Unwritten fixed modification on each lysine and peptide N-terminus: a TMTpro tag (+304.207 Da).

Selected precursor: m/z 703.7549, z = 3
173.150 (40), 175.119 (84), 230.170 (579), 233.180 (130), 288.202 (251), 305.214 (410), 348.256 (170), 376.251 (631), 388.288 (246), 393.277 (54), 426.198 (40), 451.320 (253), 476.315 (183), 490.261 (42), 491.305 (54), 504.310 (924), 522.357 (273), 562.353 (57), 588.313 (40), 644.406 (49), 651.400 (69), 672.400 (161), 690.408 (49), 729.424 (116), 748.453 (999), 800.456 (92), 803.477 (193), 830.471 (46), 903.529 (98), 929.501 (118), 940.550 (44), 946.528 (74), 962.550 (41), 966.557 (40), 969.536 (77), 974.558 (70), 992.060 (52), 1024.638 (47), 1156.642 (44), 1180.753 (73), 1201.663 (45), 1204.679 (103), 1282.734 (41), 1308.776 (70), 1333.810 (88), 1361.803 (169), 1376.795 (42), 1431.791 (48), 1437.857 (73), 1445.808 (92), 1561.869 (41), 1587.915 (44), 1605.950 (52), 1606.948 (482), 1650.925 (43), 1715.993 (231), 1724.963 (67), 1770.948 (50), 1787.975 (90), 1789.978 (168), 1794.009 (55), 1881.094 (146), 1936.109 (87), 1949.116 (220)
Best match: AQPAGAEKPEAK (almost certain, 99%)
Elemental formula: C75[13C]21H160N18[15N]6O27 | Precursor error: +0.8 ppm | Bond coverage: 10 of 11 | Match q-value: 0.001 | From protein: Bifunctional glutamate/proline--tRNA ligase (Eprs1, Q8CGC7) | Organism: Mus musculus | Observed mass: 2108.243 Da | Residues whose order the peaks leave open: P3-A4
Explained peaks: 305.214: whole tag, 348.256: a1, 376.251: b1, 426.198: internal-PAGAE, 451.320: y1, 476.315: a2, 504.310: b2, 522.357: y2, 562.353: internal-EK, 644.406: a4, 651.400: y3, 672.400: b4, 690.408: internal-GAEK, 729.424: b5, 748.453: y4, 800.456: b6, 803.477: y10 2+, 929.501: b7, 1180.753: y5, 1333.810: a8, 1361.803: b8, 1437.857: y8, 1605.950: y10, 1715.993: y11-H2O

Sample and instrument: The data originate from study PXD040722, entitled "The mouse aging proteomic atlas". The sample originates from Mus musculus. Recorded for this sample: strain: C57BL/6J; genotype: wild type; mixed in run: ages 6, 15, 24 and 30 months. The peptides result from digestion with trypsin. Data acquired on Orbitrap Fusion Lumos.